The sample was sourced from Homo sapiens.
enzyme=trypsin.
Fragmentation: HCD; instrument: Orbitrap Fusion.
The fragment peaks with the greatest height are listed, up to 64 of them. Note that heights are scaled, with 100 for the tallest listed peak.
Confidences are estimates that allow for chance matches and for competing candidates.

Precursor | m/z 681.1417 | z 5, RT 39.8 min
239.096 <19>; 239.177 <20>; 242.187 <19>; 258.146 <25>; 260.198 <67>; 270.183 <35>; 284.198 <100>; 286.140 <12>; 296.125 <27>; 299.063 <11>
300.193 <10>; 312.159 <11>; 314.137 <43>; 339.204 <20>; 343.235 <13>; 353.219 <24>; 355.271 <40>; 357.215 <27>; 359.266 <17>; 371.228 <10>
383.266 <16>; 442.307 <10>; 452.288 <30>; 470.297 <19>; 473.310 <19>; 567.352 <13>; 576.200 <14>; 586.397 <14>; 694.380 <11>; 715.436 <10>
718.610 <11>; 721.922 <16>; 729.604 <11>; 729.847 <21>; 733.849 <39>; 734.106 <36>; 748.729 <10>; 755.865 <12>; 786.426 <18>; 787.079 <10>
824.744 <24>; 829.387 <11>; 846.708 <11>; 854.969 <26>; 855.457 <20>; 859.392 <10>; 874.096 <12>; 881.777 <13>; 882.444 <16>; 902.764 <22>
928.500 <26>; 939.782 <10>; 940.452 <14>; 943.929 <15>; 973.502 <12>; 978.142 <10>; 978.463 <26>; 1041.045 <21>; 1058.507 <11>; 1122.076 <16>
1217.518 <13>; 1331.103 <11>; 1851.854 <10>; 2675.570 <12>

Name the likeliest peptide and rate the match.
1) LGLVSPESM[Oxidation]DNYSHFHELRVTEEEINVLK	99%

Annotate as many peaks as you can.
284.198 (b3+) | 260.198 (y2+) | 314.137 (int. SPE) | 355.271 (a4+) | 270.183 (int. GLV) | 452.288 (b5-H2O+) | 296.125 (int. SPE-H2O) | 357.215 (int. GLVS) | 854.969 (y14++) | 928.500 (y15++) | 824.744 (y20+++) | 902.764 (y22+++) | 473.310 (y4+) | 242.187 (y2-H2O+) | 470.297 (b5+) | 359.266 (y3+) | 1122.076 (y18++) | 721.922 (y12++) | 383.266 (b4+) | 576.200 (int. PESM[Oxidation]D) | 586.397 (y5+) | 567.352 (b6+) | 978.142 (y24+++) | 300.193 (int. LVS) | 442.307 (a5+) | 715.436 (y6+)

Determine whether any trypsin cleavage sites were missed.
1: after R19.

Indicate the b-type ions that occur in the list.
b3, b4, b5 and b6.

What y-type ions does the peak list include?
y2, y3, y4, y5, y6, y12, y14, y15, y18, y20, y22 and y24.

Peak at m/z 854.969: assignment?
m/z 854.969 corresponds to y14++, i.e. the last 14 residues (HELRVTEEEINVLK), charge 2+.